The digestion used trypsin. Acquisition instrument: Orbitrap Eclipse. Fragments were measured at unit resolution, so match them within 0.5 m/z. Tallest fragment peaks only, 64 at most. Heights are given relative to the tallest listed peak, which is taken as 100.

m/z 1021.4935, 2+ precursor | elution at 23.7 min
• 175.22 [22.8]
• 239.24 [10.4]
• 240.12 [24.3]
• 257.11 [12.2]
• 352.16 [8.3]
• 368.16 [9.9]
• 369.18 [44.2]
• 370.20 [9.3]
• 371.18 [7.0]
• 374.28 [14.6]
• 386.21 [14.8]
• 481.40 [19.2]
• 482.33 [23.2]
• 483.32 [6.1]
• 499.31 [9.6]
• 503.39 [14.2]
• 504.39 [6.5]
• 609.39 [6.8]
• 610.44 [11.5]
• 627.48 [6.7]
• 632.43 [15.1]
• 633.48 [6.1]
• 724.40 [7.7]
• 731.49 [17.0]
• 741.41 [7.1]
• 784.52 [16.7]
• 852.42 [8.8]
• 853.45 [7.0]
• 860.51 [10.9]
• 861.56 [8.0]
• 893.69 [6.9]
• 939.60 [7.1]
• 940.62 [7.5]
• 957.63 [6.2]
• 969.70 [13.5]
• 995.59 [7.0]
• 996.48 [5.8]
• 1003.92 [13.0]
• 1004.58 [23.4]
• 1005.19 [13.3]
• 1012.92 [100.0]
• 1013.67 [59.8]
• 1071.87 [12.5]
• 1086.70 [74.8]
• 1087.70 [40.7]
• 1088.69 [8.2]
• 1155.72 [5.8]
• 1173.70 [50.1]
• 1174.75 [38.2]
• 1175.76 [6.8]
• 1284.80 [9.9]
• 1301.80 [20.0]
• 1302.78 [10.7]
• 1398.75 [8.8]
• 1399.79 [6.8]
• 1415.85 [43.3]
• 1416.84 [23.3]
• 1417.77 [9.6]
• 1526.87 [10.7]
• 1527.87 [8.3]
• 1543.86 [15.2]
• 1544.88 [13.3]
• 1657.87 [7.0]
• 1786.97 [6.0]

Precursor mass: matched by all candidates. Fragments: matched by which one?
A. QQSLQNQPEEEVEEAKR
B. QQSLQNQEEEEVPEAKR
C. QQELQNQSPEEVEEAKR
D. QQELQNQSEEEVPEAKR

Answer C: QQELQNQSPEEVEEAKR. Counting the matched b and y ions gives 9 for A, 7 for B, 18 for C and 15 for D.

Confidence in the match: confident, 99%
Matched peaks: y1 = 175.22, b2-H2O = 239.24, b2-NH3 = 240.12, b2 = 257.11, b3-H2O = 368.16, b3-NH3 = 369.18, b3-NH3 isotope = 370.20, y3 = 374.28, b3 = 386.21, b4-H2O = 481.40, b4-NH3 = 482.33, b4-NH3 isotope = 483.32, b4 = 499.31, y4 = 503.39, y4 isotope = 504.39, b5-H2O = 609.39, b5-NH3 = 610.44, b5 = 627.48, y5 = 632.43, y5 isotope = 633.48, b6-NH3 = 724.40, y6 = 731.49, b6 = 741.41, b7-NH3 = 852.42, y7 = 860.51, y15++ = 893.69, b8-NH3 = 939.60, y16++ = 957.63, prec-H2O++ = 1012.92, y9 = 1086.70, y9 isotope = 1087.70, y10-H2O = 1155.72, y10 = 1173.70, y10 isotope = 1174.75, y11 = 1301.80, y11 isotope = 1302.78, y12-NH3 = 1398.75, y12-NH3 isotope = 1399.79, y12 = 1415.85, y12 isotope = 1416.84, y13-NH3 = 1526.87, y13-NH3 isotope = 1527.87, y13 = 1543.86, y13 isotope = 1544.88